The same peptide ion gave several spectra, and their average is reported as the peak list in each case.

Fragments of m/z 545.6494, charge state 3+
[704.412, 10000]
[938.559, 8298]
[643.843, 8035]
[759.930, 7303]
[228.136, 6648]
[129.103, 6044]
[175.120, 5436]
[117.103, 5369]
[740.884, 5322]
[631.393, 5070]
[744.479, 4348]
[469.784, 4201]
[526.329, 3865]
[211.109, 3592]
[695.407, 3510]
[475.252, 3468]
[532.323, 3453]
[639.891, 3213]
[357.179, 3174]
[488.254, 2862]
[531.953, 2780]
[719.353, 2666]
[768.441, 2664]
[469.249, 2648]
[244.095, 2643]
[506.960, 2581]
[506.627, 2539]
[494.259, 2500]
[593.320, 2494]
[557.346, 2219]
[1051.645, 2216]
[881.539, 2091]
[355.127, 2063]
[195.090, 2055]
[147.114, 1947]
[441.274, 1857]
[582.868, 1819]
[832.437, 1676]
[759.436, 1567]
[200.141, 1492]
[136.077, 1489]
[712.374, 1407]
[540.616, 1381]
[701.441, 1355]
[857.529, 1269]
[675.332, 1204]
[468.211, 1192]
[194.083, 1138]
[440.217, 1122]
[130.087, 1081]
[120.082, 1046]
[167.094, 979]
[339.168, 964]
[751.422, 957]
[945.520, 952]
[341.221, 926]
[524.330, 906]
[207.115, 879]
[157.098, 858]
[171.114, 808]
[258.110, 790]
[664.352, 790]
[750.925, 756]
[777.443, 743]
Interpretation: VQENLIGHLVTQKR, very high
Molecular formula: C71H123N23O21; Calculated mass: 1633.9264 Da; Bond coverage: 11 of 13; Residues the ladder does not order: T11-K13
Fragment assignments: 167.094 int. GH-CO; 171.114 int. IG; 175.120 y1; 195.090 int. GH; 200.141 a2; 211.109 b2-NH3; 228.136 b2; 244.095 int. EN; 258.110 int. QE; 339.168 b3-H2O; 341.221 int. NLI; 357.179 b3; 441.274 y7++; 469.784 y8++; 526.329 y9++; 532.323 y4; 582.868 y10++; 631.393 y5; 639.891 y11++; 695.407 y12-H2O++; 704.412 y12++; 744.479 y6; 759.436 y13-H2O++; 759.930 y13-NH3++; 768.441 y13++; 881.539 y7; 938.559 y8; 1051.645 y9

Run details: Sample organism: Escherichia coli. Fragmentation by HCD.